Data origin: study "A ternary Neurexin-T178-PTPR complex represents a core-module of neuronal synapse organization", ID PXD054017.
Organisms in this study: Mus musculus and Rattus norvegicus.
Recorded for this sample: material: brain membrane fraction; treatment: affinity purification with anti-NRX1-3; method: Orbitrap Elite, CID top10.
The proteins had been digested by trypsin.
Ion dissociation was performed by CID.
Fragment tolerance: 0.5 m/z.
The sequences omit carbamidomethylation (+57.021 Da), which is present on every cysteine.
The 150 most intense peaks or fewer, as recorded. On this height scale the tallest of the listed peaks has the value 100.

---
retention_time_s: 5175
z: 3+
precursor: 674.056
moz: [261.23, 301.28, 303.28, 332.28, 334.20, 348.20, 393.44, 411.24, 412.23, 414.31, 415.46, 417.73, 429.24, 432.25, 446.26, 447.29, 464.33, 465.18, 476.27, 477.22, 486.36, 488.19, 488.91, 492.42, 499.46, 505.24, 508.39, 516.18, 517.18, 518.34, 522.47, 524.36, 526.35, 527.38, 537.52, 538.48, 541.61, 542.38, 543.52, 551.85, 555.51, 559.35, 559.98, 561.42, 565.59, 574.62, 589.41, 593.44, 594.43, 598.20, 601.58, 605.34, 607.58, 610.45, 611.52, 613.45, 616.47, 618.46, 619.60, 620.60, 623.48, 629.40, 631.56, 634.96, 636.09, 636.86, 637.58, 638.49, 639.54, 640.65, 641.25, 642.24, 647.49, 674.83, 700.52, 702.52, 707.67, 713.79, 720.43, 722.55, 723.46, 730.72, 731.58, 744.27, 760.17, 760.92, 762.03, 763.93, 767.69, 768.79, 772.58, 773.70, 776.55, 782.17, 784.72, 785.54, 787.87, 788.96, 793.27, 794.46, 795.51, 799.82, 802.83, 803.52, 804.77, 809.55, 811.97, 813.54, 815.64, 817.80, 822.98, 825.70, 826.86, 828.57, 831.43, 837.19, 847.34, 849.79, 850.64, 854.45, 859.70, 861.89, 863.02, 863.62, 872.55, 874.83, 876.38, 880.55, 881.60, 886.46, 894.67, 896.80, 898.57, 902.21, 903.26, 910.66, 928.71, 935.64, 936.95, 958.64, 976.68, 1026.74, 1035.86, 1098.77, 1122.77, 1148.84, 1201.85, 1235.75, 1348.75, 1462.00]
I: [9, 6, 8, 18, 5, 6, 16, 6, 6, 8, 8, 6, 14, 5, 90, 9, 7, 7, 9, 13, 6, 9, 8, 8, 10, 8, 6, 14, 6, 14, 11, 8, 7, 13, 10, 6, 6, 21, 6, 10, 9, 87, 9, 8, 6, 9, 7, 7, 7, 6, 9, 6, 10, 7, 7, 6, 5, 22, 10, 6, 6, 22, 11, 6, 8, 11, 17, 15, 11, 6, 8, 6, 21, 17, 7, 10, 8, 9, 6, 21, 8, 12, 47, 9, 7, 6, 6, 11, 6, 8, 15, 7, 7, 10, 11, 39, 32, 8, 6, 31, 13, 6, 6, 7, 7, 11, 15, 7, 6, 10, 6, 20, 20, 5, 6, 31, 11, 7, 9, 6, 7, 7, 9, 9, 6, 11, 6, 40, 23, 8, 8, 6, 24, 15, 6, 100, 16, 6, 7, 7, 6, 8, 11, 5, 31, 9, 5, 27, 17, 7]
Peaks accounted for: 910.66 -> y16++ | 446.26 -> y4 | 559.35 -> y5 | 731.58 -> b13++ | 880.55 -> b16++ | 785.54 -> y7 | 787.87 -> b14++ | 794.46 -> b7 | 837.19 -> y15++ | 1122.77 -> b10 or y10-NH3 | 1235.75 -> b11 | 898.57 -> y8 | 629.40 -> b6-H2O | 618.46 -> b11++ | 722.55 -> b13-H2O++ | 542.38 -> y5-NH3 | 647.49 -> b6 | 332.28 -> y3 | 1348.75 -> b12 | 928.71 -> b17-H2O++ | 393.44 -> y7++ | 772.58 -> y14++ | 429.24 -> y4-NH3 | 477.22 -> b4 | 795.51 -> b7 M+1 | 447.29 -> y4 M+1 | 261.23 -> y2 | 744.27 -> y13++ | 1026.74 -> y9 | 1462.00 -> b13 | 543.52 -> y5-NH3 M+1 | 348.20 -> b3
Sequence: SLFEGLFSLQLLLLNANK (confidence 0.99)
PTMs: none; Calculated mass: 2019.1405 Da; Matched intensity: 46%; Bond coverage: 14 of 17; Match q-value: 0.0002; Observed mass: 2019.146 Da; Order not fixed by the main ion series: S1-L2, S8-L9, N17-K18